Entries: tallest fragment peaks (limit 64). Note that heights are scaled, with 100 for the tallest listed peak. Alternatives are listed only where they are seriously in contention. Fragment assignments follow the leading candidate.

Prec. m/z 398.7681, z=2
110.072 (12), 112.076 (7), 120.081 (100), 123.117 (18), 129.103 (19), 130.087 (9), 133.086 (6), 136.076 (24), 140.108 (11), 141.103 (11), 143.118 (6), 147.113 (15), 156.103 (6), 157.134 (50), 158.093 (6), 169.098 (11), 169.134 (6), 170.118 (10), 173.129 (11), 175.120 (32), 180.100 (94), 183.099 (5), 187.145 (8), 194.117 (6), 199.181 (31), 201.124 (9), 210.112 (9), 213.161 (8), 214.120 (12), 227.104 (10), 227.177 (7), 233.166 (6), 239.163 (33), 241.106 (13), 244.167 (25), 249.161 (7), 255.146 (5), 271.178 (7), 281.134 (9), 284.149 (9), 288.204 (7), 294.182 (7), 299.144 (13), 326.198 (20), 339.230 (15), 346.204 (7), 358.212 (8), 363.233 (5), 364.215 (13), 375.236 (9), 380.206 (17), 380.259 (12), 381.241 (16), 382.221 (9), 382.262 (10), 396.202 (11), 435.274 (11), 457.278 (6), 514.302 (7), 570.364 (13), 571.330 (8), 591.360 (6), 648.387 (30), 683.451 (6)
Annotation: 129.103 is y1-H2O; 130.087 is y1-NH3; 147.113 is y1; 199.181 is a2; 227.177 is b2; 244.167 is y2; 358.212 is y3; 457.278 is y4; 570.364 is y5; 683.451 is y6
Sequence: LLLVNPK - 90%
Modified residues: none
Calculated monoisotopic mass: 795.5218 Da
Backbone bonds with an ion: 6 of 6
From protein: Ribosome biogenesis protein BOP1 homolog (CG5033, Q7K0Y1)
Residues: 513-519
Organism: Drosophila melanogaster
Neutral mass: 795.522 Da
Order taken from the database: none

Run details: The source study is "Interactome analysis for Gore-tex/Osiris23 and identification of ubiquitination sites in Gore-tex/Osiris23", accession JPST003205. Sample origin: Drosophila melanogaster. Sample details: strain: Schneider 2 (S2) cells; material: cultured cells; medium: Sf-900II serum-free medium. The peptides come from proteins digested with trypsin.